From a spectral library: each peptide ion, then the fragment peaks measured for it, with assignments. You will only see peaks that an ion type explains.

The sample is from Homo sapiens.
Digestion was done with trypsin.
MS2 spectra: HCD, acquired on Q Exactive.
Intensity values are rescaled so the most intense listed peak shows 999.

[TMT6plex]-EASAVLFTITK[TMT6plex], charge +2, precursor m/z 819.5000
120.081	272	F immonium
230.171	999	whole tag
331.219	69	a1
359.214	135	b1
376.277	521	y1
430.256	54	b2
477.324	159	y2
517.286	91	b3
588.320	203	b4
590.410	84	y3
687.390	219	b5
691.463	73	y4
800.474	158	b6
838.529	104	y5
947.549	62	b7
951.624	66	y6
1048.587	50	b8
Estimated probability: 99%

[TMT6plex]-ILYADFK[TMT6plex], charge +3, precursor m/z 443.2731
120.081	843	F immonium
136.076	769	Y immonium
159.077	14	int AD-CO
187.072	31	int AD
207.113	10	int YA-CO
230.171	594	whole tag
235.108	139	int YA
262.176	10	y2++
315.260	298	a1
343.254	676	b1
359.250	15	y1-NH3
376.276	894	y1
428.345	95	a2
456.339	999	b2
523.345	377	y2
591.410	112	a3
619.402	420	b3
638.371	184	y3
690.438	77	b4
709.407	33	y4
805.462	137	b5
Estimated probability: 99%

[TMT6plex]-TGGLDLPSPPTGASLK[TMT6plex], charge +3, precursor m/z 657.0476
171.113	58	int GL
230.170	981	whole tag
331.218	61	b1
376.276	784	y1
445.259	66	b3
451.778	99	y7++
489.360	213	y2
491.304	205	y8-H2O++
500.306	414	y8++
530.353	52	a4
558.344	95	b4
576.397	192	y3
647.428	69	y4
673.372	999	b5
704.448	214	y5
786.457	350	b6
805.505	149	y6
883.515	56	b7
884.540	52	y7-H2O
902.553	208	y7
952.534	84	b8-H2O
970.542	149	b8
999.610	59	y8
Estimated probability: 90%